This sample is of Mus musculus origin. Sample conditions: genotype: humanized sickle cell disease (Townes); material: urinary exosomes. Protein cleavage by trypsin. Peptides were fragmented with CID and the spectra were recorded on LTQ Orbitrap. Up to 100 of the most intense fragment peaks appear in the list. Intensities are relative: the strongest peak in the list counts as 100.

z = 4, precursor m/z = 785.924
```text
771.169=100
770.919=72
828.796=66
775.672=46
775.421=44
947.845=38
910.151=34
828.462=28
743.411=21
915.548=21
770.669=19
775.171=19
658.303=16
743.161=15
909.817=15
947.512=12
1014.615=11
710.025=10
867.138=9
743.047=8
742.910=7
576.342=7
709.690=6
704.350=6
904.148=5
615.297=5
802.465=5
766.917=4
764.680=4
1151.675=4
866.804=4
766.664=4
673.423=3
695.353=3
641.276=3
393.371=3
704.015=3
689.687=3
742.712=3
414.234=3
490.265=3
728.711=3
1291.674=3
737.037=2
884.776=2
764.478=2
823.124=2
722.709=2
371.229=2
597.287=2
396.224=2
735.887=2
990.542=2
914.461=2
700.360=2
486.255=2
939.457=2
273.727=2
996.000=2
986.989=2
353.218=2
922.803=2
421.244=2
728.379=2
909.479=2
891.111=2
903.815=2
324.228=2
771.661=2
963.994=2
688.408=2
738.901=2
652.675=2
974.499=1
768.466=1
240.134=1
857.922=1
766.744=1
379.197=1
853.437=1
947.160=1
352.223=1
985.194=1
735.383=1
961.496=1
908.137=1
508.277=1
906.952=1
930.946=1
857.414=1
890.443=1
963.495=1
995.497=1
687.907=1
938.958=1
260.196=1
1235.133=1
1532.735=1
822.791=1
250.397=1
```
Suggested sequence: not identified
Precursor neutral mass: 3139.667 Da